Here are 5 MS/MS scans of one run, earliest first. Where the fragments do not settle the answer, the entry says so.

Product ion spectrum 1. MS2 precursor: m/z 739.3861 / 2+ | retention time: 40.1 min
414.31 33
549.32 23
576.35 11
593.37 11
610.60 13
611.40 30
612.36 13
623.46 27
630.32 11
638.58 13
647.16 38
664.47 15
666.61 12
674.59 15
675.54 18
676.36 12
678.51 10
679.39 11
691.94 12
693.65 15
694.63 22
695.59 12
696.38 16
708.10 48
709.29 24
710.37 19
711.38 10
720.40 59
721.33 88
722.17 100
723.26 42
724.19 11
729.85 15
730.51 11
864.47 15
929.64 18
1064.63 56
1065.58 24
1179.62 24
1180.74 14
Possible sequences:
- GKIN(+0.98)SITVDNC(+57.02)KK [98%]
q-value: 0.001
Source protein: Adenylyl cyclase-associated protein 1 (CAP1, Q01518)
Annotated peaks: b4 at 414.31; y4 at 549.32; y11²⁺ at 647.16; y5 at 664.47; b12²⁺ at 666.61; precursor-H2O²⁺ at 730.51; y7 at 864.47; b9 at 929.64; y9 at 1064.63; y9 13C at 1065.58; y10 at 1179.62; y10 13C at 1180.74

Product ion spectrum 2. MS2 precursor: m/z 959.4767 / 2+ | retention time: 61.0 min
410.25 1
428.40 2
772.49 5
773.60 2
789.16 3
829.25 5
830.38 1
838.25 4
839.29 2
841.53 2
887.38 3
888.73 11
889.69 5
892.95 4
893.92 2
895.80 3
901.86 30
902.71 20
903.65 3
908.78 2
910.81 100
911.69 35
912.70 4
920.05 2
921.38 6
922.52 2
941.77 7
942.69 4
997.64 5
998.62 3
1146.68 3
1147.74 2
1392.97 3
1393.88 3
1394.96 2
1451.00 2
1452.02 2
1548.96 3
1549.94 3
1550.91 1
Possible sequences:
- SGPKPFSAPKPQTS(+79.97)PSPK [55%]
- SGPKPFSAPKPQTSPS(+79.97)PK [25%]
- SGPKPFSAPKPQT(+79.97)SPSPK [5%]
- something unlisted [15%]
Positional isomers that this scan does not fully resolve.
Source protein: Adenylyl cyclase-associated protein 1 (CAP1, Q01518)
Annotated peaks, taking the likeliest candidate: y4 at 428.40; b8 at 772.49; b8 13C at 773.60; b16-H3PO4²⁺ at 789.16; precursor-H3PO4²⁺ at 910.81; y8 at 921.38; y8 13C at 922.52; b10 at 997.64; b10 13C at 998.62; y10 at 1146.68; y10 13C at 1147.74; b14-H3PO4 at 1392.97; b14-H3PO4 13C at 1393.88; y14-H3PO4 at 1451.00; y14 at 1548.96; y14 13C at 1549.94

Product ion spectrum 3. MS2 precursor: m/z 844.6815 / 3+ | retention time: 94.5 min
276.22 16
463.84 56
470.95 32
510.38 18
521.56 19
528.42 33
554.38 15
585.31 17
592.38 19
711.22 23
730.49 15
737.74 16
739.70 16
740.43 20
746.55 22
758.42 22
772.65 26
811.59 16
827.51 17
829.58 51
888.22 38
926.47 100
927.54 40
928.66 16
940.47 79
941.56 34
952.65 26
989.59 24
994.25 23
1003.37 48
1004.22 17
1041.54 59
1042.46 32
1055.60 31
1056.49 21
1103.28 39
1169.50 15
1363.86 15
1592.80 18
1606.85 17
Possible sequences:
- EVVSLTEAC(+57.02)C(+71.04)AEGADPDC(+57.02)YDTR [70%]
- something unlisted [30%]
Annotated peaks: y2 at 276.22; y7²⁺ at 463.84; b5-H2O at 510.38; y8²⁺ at 521.56; b5 at 528.42; y4 at 554.38; y10²⁺ at 585.31; b13²⁺ at 711.22; a7 at 730.49; b7-H2O at 740.43; b14²⁺ at 746.55; b7 at 758.42; y13²⁺ at 772.65; b8-H2O at 811.59; b8 at 829.58; y15²⁺ at 888.22; y7 at 926.47; y7 13C at 927.54; y16²⁺ at 952.65; b9 at 989.59; y17²⁺ at 1003.37; y8 at 1041.54; y8 13C at 1042.46; y19²⁺ at 1103.28; y10 at 1169.50; b15 at 1606.85

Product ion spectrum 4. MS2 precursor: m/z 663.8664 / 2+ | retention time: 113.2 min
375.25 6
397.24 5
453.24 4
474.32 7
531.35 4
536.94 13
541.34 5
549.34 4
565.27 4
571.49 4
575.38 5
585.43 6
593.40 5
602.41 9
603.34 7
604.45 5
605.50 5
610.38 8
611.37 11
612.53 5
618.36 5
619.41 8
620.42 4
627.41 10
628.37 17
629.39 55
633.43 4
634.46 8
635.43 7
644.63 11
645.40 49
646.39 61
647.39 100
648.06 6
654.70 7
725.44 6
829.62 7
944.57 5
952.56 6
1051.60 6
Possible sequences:
- (+27.99)-ILQDGGLQVVEK [40%]
- something unlisted [60%]
Annotated peaks: y3 at 375.25; y4 at 474.32; y10²⁺ at 536.94; y5-NH3 at 585.43; y11²⁺ at 593.40; y5 at 602.41; b7 at 725.44; y8 at 829.62; y9 at 944.57; b9 at 952.56; b10 at 1051.60

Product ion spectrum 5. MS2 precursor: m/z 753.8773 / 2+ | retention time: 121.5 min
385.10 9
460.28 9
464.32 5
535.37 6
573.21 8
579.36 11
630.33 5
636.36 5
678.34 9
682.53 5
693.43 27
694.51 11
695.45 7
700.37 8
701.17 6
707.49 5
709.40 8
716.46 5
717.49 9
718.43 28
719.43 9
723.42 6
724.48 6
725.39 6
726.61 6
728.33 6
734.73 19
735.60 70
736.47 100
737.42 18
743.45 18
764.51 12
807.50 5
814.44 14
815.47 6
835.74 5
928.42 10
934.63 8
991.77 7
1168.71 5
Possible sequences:
- (+27.99)-QDLMNIAGTTLSSK [90%]
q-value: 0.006
Source protein: T-complex protein 1 subunit beta (CCT2, P78371)
Annotated peaks: b3 at 385.10; y5 at 535.37; b5 at 630.33; y6 at 636.36; y7 at 693.43; y7 13C at 694.51; b6-H2O at 725.39; b6 at 743.45; y8 at 764.51; b7 at 814.44; b7 13C at 815.47; b11-H2O at 1168.71

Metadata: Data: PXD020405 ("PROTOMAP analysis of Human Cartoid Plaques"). Organism of origin: Homo sapiens. Experimental condition: material: carotid atherosclerotic plaque tissue; clinical group: carotid atherosclerosis; method: SDS-PAGE in-gel tryptic digest, label-free LC-MS/MS; fraction: gel band 10. The sample was digested using trypsin. These are CID spectra. Fragment m/z values are accurate only to about 0.5.